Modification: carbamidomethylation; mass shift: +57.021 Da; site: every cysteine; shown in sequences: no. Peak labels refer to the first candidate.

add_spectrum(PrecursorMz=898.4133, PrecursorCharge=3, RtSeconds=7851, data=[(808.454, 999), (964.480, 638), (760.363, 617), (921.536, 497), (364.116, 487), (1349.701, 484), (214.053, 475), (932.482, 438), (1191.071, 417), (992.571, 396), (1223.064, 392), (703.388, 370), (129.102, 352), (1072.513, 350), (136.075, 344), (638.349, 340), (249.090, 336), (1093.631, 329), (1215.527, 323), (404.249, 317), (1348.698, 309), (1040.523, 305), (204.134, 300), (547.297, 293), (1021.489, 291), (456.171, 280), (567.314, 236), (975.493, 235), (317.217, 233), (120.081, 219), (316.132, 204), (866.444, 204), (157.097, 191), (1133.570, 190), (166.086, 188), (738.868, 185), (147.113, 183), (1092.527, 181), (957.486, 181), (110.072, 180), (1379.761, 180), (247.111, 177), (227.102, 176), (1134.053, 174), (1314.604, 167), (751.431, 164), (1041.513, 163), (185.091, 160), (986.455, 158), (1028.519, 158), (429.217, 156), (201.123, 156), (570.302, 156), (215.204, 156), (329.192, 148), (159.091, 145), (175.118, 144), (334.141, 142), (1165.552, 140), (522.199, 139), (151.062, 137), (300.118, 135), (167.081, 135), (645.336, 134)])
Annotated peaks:
y(1) +R	175.12
y(3) +GP	329.19
y(5) +FA	547.30
y(7) +GV	703.39
y(9) +NM[Oxidation]	964.48
y(10) +G	1021.49
y(11) +A	1092.53
y(20)++	1072.51
y(21)++ +W	1165.55
y(22)++ +D	1223.06
b(2) +TM[Oxidation]	249.09
b(3) +D	364.12
y(10)-CH4SO	957.49
y(11)-CH4SO	1028.52
y(20)-CH4SO++	1040.52
y(22)-CH4SO++	1191.07
b(2)-CH4SO	185.09
b(3)-CH4SO	300.12
imm. F	120.08
imm. W	159.09
Proposed sequence: TM[Oxidation]DWSEPRPEWGLAGNM[Oxidation]GVFAGPR (strong, 90%)
Modified residues: oxidation on M2 and oxidation on M17 | Molecular formula: C118H173N33O36S2 | Monoisotopic mass: 2692.2162 Da | Error: +0.7 ppm | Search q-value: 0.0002 | Residues whose order the peaks leave open: T1-M2, S5-L13, N16-M17, G18-V19, F20-A21, G22-P23

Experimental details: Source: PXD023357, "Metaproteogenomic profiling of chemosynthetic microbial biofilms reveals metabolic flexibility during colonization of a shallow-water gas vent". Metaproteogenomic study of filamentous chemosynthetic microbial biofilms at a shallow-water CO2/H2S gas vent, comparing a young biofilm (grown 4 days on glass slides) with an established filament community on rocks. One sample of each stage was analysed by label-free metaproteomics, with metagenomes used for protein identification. Conditions of this sample: organism: microbial mat metagenome (Epsilon- and Gammaproteobacteria); material: filamentous microbial biofilm; setting: shallow-water marine gas vent, about 3 m depth; extract: total protein, Laemmli buffer and urea, in-gel trypsin digest; method: label-free nanoLC-MS/MS, C18, Q Exactive HF, data-dependent acquisition. Protein cleavage by trypsin.